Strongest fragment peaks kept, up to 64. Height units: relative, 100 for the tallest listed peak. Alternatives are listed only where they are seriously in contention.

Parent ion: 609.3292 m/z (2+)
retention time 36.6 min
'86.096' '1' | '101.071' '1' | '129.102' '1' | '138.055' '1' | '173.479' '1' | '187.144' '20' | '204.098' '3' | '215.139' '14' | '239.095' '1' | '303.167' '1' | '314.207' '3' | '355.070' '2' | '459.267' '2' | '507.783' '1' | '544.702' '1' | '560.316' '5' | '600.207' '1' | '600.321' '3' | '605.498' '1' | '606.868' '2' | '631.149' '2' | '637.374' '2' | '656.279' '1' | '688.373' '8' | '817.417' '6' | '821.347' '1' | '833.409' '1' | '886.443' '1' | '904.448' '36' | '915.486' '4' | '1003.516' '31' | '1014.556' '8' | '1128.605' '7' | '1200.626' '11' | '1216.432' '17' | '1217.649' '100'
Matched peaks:
- imm L/I, 86.096
- imm Q, 101.071
- a2, 187.144
- y2, 204.098
- b2, 215.139
- y3, 303.167
- b3, 314.207
- y4, 459.267
- b9^2, 507.783
- y5, 560.316
- parent-H2O^2, 600.321
- y6, 688.373
- y7, 817.417
- y8-H2O, 886.443
- y8, 904.448
- b8, 915.486
- y9, 1003.516
- b9, 1014.556
- b10, 1128.605
- parent, 1217.649
Proposed peptide: TLVSEQTRVNA (near certain)
PTMs: none; Molecular formula: C50H88N16O19; Calculated mass: 1216.6412 Da; Error: +2.2 ppm; Backbone bonds with an ion: 9 of 10; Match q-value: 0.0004; Protein: Large ribosomal subunit protein uL15 (RPL27A, P46776); Protein positions: 80-90; Organism: Homo sapiens; Observed mass: 1216.644 Da; Stretches of unproven order: T1-L2

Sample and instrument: Taxon: Homo sapiens. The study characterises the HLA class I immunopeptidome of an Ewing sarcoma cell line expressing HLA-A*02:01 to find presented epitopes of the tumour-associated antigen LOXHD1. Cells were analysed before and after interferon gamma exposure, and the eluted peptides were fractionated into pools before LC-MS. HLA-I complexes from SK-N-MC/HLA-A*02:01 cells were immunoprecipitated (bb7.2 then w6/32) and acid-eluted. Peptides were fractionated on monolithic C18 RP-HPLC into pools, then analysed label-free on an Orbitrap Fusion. Experimental condition: run type: fraction series; strain: SK-N-MC expressing HLA-A*02:01; material: cells; health: Ewing sarcoma; treatment: untreated; extract: HLA class I peptides (bb7.2 immunoprecipitation); fraction: 2. Protease: none. Spectra from Orbitrap Fusion.